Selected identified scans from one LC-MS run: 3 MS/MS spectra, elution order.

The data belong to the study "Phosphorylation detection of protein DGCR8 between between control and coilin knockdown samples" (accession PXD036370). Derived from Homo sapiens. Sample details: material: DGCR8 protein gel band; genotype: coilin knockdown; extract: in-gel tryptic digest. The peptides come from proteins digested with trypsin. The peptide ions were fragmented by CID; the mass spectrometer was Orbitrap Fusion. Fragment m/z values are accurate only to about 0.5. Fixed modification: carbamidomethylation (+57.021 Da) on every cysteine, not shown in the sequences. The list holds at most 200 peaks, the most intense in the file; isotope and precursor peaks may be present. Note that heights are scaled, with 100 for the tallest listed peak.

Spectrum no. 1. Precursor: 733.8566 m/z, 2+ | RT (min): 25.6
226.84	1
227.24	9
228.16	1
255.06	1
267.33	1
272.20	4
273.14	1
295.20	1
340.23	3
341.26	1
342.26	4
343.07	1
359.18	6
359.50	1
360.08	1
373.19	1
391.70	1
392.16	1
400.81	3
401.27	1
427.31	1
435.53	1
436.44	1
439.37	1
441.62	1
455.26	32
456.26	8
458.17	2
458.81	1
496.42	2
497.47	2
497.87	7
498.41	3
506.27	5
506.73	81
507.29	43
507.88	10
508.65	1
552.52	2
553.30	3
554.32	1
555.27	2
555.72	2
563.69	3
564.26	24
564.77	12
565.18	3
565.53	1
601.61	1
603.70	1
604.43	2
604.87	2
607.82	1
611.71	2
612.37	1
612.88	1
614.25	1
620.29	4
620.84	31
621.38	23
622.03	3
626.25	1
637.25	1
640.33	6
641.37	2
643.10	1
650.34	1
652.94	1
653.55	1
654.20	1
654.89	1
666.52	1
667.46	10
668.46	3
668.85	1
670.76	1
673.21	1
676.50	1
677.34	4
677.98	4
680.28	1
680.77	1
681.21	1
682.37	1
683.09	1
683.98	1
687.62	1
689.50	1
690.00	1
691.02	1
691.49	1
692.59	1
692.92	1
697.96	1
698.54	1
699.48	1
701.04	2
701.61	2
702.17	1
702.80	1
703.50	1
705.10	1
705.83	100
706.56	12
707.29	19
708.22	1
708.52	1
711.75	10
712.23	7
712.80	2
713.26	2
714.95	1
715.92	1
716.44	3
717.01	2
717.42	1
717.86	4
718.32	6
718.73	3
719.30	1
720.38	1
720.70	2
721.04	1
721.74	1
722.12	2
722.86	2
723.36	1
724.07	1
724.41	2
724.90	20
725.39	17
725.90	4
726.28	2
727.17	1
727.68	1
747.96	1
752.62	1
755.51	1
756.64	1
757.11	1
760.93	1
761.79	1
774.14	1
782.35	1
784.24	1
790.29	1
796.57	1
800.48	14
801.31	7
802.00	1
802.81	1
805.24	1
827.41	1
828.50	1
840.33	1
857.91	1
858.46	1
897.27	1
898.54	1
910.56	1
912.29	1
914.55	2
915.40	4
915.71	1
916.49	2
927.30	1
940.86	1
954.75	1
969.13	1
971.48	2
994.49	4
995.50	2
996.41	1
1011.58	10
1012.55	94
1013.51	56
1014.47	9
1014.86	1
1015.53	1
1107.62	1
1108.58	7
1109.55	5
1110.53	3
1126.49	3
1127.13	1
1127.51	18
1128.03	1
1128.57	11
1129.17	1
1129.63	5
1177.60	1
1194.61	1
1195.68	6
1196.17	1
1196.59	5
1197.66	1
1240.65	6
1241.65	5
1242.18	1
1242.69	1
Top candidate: LLIDPN(deam)CSGHSPR (99%)
Intensity explained: 49%
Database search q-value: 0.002
Fragment assignments: 227.24 [b2], 272.20 [y2], 340.23 [b3], 342.26 [y3-NH3], 359.18 [y3], 400.81 [y7 2+], 455.26 [b4], 456.26 [b4 M+1], 506.73 [y9 2+], 553.30 [y5], 554.32 [y5 M+1], 564.26 [y10 2+], 620.84 [y11 2+], 640.33 [y6], 641.37 [y6 M+1], 667.46 [b6], 668.46 [b6 M+1], 677.34 [y12 2+], 724.90 [precursor-H2O 2+], 800.48 [y7], 801.31 [y7 M+1], 914.55 [b8], 915.40 [y8], 994.49 [y9-H2O], 995.50 [y9-H2O M+1], 1012.55 [y9], 1013.51 [y9 M+1], 1108.58 [b10], 1127.51 [y10], 1195.68 [b11], 1240.65 [y11], 1241.65 [y11 M+1]

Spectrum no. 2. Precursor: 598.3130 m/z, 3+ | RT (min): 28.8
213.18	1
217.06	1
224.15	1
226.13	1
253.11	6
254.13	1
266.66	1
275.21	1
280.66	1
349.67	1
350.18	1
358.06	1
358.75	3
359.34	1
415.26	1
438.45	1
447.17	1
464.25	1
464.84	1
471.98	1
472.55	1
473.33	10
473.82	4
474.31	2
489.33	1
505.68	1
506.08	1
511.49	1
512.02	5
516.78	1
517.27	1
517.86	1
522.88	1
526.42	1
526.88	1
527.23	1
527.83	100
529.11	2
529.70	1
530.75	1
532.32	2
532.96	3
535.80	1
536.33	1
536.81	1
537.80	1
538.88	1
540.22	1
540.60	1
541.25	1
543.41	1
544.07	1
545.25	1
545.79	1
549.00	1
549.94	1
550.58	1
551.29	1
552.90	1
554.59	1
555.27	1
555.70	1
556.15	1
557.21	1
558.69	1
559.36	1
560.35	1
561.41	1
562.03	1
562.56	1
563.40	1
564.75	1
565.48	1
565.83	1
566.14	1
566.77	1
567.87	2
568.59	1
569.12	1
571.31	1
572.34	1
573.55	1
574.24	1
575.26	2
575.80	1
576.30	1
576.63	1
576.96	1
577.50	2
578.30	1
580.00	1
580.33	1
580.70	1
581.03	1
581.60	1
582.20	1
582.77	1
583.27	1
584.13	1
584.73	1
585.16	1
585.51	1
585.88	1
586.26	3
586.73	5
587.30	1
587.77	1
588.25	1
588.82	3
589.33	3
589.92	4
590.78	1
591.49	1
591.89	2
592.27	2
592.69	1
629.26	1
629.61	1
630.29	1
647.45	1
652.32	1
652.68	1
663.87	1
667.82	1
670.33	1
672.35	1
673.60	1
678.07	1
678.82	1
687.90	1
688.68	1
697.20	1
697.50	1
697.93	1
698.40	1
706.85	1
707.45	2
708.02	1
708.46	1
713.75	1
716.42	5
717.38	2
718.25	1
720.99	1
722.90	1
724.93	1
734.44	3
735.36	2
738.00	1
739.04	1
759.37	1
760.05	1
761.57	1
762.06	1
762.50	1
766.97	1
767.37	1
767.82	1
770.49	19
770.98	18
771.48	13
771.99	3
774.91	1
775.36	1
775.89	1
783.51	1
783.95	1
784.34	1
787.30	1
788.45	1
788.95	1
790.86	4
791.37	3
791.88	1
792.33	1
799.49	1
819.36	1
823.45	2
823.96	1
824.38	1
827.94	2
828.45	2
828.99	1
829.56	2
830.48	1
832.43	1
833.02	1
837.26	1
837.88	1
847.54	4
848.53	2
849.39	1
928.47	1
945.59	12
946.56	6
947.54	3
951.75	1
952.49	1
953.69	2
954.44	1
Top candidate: HDPPLSSIPCLHYKK as its M+1 isotope (99%)
Intensity explained: 17%
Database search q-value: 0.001
Fragment assignments: 253.11 [b2], 358.75 [b7-H2O 2+], 716.42 [b7-H2O], 717.38 [b7-H2O M+1], 734.44 [b7], 770.49 [y13 2+], 823.45 [b14 2+], 827.94 [y14 2+], 847.54 [b8], 848.53 [b8 M+1], 945.59 [y7], 946.56 [y7 M+1]

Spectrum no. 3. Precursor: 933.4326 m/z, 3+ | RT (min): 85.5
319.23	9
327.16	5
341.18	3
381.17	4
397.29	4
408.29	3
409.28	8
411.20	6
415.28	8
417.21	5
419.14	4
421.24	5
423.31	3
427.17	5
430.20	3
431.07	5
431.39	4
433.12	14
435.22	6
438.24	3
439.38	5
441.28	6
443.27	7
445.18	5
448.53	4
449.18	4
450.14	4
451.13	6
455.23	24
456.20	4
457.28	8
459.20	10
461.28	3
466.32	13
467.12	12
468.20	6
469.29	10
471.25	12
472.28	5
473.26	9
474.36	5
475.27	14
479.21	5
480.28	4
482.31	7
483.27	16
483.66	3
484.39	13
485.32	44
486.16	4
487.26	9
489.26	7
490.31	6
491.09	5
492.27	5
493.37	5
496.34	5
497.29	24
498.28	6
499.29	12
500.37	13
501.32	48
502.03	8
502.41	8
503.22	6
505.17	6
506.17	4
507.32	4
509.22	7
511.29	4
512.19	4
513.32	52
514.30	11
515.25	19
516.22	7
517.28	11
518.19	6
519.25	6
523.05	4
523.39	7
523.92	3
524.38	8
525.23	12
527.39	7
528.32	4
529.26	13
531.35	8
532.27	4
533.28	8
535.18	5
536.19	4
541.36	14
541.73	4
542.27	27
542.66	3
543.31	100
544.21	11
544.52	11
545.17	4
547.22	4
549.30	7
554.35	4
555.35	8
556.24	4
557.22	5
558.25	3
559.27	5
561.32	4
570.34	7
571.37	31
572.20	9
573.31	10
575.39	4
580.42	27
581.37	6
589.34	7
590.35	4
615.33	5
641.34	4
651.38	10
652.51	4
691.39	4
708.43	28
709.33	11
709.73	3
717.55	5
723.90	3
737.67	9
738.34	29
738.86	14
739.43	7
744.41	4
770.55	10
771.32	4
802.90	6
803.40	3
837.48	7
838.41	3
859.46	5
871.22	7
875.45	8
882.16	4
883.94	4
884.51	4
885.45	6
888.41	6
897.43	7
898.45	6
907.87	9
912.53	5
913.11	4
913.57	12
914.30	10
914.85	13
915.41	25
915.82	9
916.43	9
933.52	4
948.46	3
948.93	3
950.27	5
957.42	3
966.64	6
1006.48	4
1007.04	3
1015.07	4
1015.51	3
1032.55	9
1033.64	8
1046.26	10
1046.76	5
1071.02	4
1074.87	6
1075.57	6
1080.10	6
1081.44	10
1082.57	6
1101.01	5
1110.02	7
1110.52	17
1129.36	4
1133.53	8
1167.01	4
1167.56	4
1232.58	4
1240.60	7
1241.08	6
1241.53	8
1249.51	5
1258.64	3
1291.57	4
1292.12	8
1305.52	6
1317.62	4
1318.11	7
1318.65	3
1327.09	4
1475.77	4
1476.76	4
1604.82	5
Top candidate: AVLDELEDFTDNLELDEEGAGGFTAK (90%)
Intensity explained: 16%
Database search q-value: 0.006
Specificity: one end was not made by the enzyme
Fragment assignments: 319.23 [y3], 466.32 [y4], 500.37 [a5], 523.39 [y5], 541.36 [y11 2+], 580.42 [y6], 581.37 [y6 M+1], 641.34 [b6], 651.38 [y7], 652.51 [y7 M+1], 708.43 [y8], 709.33 [y8 M+1], 738.34 [b13 2+], 770.55 [b7], 837.48 [y9], 838.41 [y9 M+1], 885.45 [b8], 1032.55 [b9], 1046.26 [b18 2+], 1081.44 [y11], 1082.57 [y11 M+1], 1133.53 [b10], 1475.77 [b13], 1476.76 [b13 M+1], 1604.82 [b14]